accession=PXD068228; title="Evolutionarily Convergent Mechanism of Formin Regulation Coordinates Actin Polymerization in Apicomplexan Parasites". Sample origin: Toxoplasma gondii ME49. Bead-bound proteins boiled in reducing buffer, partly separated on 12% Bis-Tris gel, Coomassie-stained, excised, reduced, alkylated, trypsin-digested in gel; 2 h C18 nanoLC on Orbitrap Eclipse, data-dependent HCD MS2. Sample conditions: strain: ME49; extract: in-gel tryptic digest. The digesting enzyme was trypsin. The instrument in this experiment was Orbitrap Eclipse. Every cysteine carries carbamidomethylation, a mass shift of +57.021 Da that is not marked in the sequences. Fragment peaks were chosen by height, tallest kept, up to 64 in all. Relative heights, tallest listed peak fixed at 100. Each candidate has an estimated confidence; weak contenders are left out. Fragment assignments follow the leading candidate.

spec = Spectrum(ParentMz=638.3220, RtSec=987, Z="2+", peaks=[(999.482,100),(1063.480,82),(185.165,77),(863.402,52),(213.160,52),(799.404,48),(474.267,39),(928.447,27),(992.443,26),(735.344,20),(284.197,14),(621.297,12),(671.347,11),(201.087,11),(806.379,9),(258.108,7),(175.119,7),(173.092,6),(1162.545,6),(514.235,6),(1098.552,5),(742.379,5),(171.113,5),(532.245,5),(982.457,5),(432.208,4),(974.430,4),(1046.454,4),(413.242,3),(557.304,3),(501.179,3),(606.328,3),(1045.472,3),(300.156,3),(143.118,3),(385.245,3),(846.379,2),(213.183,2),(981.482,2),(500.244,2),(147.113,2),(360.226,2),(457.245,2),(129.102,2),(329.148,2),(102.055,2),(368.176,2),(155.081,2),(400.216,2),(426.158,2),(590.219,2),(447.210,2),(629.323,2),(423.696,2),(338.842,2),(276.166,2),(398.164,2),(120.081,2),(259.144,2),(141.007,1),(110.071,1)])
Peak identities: 175.119 y1 +R | 276.166 y2 +T | 474.267 y4 +PT | 621.297 y5 +M(ox) | 735.344 y6 +N | 368.176 y6²⁺ | 806.379 y7 +A | 863.402 y8 +G | 432.208 y8²⁺ | 992.443 y9 +E | 1063.480 y10 +A | 532.245 y10²⁺ | 1162.545 y11 +V | 213.160 b2 +IV | 284.197 b3 +A | 413.242 b4 +E | 259.144 y2-NH3 | 457.245 y4-NH3 | 557.304 y5-CH4SO | 671.347 y6-CH4SO | 742.379 y7-CH4SO | 799.404 y8-CH4SO | 846.379 y8-NH3 | 423.696 y8-NH3²⁺ | 928.447 y9-CH4SO | 974.430 y9-H2O | 999.482 y10-CH4SO | 1045.472 y10-H2O | 1046.454 y10-NH3 | 500.244 y10-CH4SO²⁺ | 1098.552 y11-CH4SO | 982.457 b10-H2O | 185.165 a2 | 385.245 a4 | 629.323 precursor-H2O²⁺ | 143.118 internal VA-CO | 171.113 internal VA | 173.092 internal AE-CO | 201.087 internal AE | 258.108 internal AEG | 300.156 internal VAE | 329.148 internal AEGA | 102.055 immonium E
Peptide matches:
1) IVAEGANM(ox)PTTR 99%
Mods: oxidation on M8; Molecular formula: C52H90N16O19S; Monoisotopic mass: 1274.6289 Da; Precursor mass error: +0.4 ppm; Share of listed intensity explained: 94%; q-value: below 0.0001; Taxon: Toxoplasma gondii